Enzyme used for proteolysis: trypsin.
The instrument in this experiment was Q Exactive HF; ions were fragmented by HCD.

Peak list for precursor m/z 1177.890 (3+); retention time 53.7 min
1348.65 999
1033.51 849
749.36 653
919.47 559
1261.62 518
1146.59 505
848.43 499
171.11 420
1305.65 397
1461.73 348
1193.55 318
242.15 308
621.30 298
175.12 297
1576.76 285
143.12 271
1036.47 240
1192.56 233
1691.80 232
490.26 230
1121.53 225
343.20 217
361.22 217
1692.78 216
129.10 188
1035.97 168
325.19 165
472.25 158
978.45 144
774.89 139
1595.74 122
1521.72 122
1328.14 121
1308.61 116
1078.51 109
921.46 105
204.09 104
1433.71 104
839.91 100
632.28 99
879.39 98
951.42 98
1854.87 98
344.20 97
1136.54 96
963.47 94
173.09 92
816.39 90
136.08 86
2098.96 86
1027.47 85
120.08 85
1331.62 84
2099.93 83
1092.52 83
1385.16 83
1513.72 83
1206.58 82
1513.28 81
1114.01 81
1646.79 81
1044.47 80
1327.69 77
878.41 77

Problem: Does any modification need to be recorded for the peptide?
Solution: Yes, it is modified: carbamidomethylation on C6.

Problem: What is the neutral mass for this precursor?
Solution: First m/z − 1.00728, then × 3: 3530.648 Da.

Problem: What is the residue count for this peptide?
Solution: Residues: 31.

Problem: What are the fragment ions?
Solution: 1348.65: y12; 1033.51: y9; 749.36: y6; 919.47: y8; 1261.62: y11; 1146.59: y10; 848.43: y7; 171.11: b2; 1305.65: b12; 1461.73: y13; 1193.55: b21²⁺; 242.15: b3; 621.30: y5; 175.12: y1; 1576.76: y14; 143.12: a2; 1036.47: b18²⁺ iso1; 1192.56: b11; 1691.80: y15; 490.26: b5; 1121.53: b10; 343.20: b4; 361.22: y3; 1035.97: b18²⁺; 325.19: b4-H2O; 472.25: b5-H2O; 978.45: b17²⁺; 774.89: b14²⁺; 1521.72: b27²⁺; 632.28: b6-H2O; 1854.87: y16; 344.20: y3-NH3; 173.09: int(AT); 136.08: imm Y; 120.08: imm F; 1331.62: y12-NH3; 1092.52: b19²⁺; 1385.16: y24²⁺; 1114.01: y19²⁺; 878.41: b8

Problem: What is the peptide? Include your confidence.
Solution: {"GLATFC[Carbamidomethyl]LDKDALKDEYDDLSDLNAVQMESVR": "99%"}

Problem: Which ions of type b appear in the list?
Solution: b2, b3, b4, b5, b8, b10, b11, b12, b14, b17, b18, b19, b21 and b27.